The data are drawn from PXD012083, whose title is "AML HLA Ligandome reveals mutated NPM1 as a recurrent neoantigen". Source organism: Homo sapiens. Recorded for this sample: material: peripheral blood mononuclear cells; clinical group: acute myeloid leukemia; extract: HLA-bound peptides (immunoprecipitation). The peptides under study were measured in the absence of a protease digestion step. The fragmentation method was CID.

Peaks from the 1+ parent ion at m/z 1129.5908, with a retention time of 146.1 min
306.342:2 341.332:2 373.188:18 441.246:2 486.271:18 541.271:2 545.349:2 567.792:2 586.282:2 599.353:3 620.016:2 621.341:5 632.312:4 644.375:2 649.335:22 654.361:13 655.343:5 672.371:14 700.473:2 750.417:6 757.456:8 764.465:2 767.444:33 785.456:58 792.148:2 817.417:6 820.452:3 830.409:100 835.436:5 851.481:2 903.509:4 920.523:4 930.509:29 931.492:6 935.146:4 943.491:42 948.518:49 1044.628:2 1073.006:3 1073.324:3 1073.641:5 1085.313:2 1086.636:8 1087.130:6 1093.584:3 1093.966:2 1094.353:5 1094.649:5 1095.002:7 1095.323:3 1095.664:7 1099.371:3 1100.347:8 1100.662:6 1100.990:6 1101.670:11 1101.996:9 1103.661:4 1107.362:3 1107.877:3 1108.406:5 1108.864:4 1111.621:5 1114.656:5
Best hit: SVLPFQIYY
Confidence: 0.99
Modified residues: none
Monoisotopic mass: 1128.5855 Da
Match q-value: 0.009
Organism: Homo sapiens
Precursor neutral mass: 1128.584 Da
Residues the ladder does not order: S1-V2, P4-F5
Labelled peaks: 373.188 (internal-PFQ), 486.271 (internal-LPFQ), 586.282 (y4+), 644.375 (a6+), 649.335 (internal-PFQIY), 654.361 (b6-H2O+), 655.343 (b6-NH3+), 672.371 (b6+), 757.456 (a7+), 767.444 (b7-H2O+), 785.456 (b7+), 830.409 (y6+), 920.523 (a8+), 930.509 (b8-H2O+), 931.492 (b8-NH3+), 943.491 (y7+), 948.518 (b8+)